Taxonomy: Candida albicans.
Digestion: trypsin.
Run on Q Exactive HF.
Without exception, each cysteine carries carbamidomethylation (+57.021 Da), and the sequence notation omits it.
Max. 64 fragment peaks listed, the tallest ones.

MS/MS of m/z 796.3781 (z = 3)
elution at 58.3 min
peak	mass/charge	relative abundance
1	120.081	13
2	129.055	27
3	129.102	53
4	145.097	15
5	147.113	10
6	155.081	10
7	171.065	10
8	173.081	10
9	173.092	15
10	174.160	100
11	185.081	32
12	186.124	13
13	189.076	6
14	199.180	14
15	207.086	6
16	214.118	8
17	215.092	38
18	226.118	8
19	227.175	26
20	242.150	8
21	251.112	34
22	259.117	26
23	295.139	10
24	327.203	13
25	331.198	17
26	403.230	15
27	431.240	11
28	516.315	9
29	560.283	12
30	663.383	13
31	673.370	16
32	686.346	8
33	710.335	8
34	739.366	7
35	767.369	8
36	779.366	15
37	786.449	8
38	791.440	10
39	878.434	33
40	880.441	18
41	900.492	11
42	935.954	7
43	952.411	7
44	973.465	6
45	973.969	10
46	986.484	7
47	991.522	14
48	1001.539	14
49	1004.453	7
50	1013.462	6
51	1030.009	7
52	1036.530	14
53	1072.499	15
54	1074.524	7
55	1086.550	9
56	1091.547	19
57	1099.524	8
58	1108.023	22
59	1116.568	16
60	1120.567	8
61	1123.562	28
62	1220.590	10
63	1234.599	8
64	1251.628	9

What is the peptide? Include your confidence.
1. ATAGDTHLGGQDFDTNLLEHFK, 0.99

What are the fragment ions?
y1-H2O (129.102), y20++ (1108.023), y5 (673.370), y9 (1116.568), b2 (173.092), y19++ (1072.499), a2 (145.097), y8 (1001.539), imm(F) (120.081), y4 (560.283), y3 (431.240), y7 (900.492), b2-H2O (155.081), y1 (147.113), b3-H2O (226.118), b8 (767.369), y6 (786.449), y17++ (986.484), y16++ (935.954)
Probably co-isolated: LLIQSGVYDQVVEK/2 at m/z 795.94, with b2 (227.175), y7 (880.441), y9 (1036.530), y10 (1123.562), y11 (1251.628)